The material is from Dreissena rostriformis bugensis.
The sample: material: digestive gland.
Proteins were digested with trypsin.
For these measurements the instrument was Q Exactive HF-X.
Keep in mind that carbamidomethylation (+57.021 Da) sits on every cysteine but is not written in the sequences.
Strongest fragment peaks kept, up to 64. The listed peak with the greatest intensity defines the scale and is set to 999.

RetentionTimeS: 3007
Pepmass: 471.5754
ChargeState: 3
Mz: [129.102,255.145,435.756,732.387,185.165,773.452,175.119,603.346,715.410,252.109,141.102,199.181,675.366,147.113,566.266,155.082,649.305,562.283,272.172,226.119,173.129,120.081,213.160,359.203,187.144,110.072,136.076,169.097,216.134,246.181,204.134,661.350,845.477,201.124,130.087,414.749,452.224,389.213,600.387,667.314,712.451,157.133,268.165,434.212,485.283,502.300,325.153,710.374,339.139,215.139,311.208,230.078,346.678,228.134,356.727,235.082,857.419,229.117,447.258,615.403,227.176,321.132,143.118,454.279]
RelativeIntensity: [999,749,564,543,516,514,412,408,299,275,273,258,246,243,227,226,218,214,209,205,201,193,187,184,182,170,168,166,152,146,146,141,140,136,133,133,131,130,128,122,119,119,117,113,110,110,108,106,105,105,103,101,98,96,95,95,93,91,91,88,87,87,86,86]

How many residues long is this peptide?
It contains 13 residues.

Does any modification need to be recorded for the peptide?
None to report.

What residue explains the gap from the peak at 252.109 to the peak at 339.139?
Gap: 87.030 | Match: serine (S) | Residue mass: 87.032

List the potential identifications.
NHSLNTALDNSKV
Estimated probability: 99%

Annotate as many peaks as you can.
b2 at 252.109, y6 at 675.366, b5 at 566.266, b6-H2O at 649.305, y5 at 562.283, immonium H at 110.072, y2 at 246.181, b4 at 452.224, b6 at 667.314, b4-H2O at 434.212, b6-H2O^2+ at 325.153, b3 at 339.139, b2-NH3 at 235.082, y4 at 447.258, b3-H2O at 321.132
Another precursor seems to contribute: APGITLNQK (2+, m/z 471.27): y1 at 147.113, b2 at 169.097, b3 at 226.119, y3 at 389.213, y4 at 502.300, y5 at 603.346, y7 at 773.452